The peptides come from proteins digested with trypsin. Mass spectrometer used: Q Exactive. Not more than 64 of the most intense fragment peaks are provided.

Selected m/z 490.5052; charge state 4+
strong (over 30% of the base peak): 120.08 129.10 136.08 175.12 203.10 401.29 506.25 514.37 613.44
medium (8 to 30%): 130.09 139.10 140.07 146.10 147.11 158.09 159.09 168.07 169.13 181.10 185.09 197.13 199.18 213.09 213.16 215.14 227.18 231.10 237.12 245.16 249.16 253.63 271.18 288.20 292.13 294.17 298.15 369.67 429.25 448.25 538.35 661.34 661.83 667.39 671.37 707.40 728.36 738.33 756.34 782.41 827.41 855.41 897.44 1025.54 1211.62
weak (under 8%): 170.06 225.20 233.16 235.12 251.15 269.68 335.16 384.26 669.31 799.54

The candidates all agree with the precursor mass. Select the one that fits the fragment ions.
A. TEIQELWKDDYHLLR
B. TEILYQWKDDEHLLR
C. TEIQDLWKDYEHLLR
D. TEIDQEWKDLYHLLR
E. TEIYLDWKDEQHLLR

B fits best. Totals of matched b and y ions: 6 for A, 11 for B, 7 for C, 6 for D and 6 for E.

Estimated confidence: 0.99
Fragment ions:
immonium Y	136.08
y1-17	158.09
immonium W	159.09
y1	175.12
internal-IL-28	199.18
a2	203.10
b2-18	213.09
internal-IL	227.18
b2	231.10
internal-HL	251.15
y4(2+)	269.68
y2-17	271.18
y2	288.20
internal-YQ	292.13
y3-17	384.26
y3	401.29
y4	538.35
y10-18(2+)	661.34
y10-17(2+)	661.83
y5	667.39
y6	782.41
y7	897.44
y8	1025.54
y9	1211.62
Probable second peptide in the scan: RHPDYSVVLLLR, charge 3, m/z 489.95; its peaks: b2 294.17, b4 506.25, y4 514.37, y5 613.44, b5 669.31, b6 756.34, y7 799.54, b7 855.41